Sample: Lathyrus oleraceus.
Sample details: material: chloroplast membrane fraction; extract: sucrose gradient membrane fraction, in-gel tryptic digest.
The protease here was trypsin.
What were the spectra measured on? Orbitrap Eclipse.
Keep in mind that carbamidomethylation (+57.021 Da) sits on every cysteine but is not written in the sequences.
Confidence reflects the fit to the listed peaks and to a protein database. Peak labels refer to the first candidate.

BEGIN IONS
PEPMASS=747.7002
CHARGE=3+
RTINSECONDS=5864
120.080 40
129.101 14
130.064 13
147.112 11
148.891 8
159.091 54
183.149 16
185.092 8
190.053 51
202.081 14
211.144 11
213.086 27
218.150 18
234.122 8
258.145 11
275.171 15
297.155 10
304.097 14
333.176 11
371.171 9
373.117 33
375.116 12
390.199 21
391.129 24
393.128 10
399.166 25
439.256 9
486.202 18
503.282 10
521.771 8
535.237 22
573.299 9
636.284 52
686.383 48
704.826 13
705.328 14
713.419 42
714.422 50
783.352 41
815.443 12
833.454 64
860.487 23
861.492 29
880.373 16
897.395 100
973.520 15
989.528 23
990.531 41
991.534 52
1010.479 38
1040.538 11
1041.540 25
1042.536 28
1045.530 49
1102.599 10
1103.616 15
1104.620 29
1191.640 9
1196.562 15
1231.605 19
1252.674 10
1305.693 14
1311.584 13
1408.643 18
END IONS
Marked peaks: 147.112 (y_1 +K), 218.150 (y_2 +A), 333.176 (y_3 +D), 535.237 (y_5 +SD), 636.284 (y_6 +T), 783.352 (y_7 +F), 897.395 (y_8 +N), 1010.479 (y_9 +L), 1196.562 (y_10 +W), 1311.584 (y_11 +D), 1408.643 (y_12 +P), 704.826 (y_12 2+), 573.299 (b_6), 686.383 (b_7 +L), 833.454 (b_8 +F), 1045.530 (b_10 +PD), 1231.605 (b_11 +W), 129.101 (y_1-H2O), 880.373 (y_8-NH3), 815.443 (b_8-H2O), 185.092 (internal PD-CO), 213.086 (internal PD), 258.145 (internal SGL), 399.166 (internal PDW), 120.080 (imm F), 159.091 (imm W), 705.328 (y_12 2+ M+1)
Assignment: KNVSSGLFPDWLNFTSDDAK (99%)
Theoretical neutral mass: 2240.0750 Da | Bonds covered: 13 of 19 | Source protein: signal peptidase I (KIW84_070406, A0A9D4ZUE7) | Precursor neutral mass: 2240.079 Da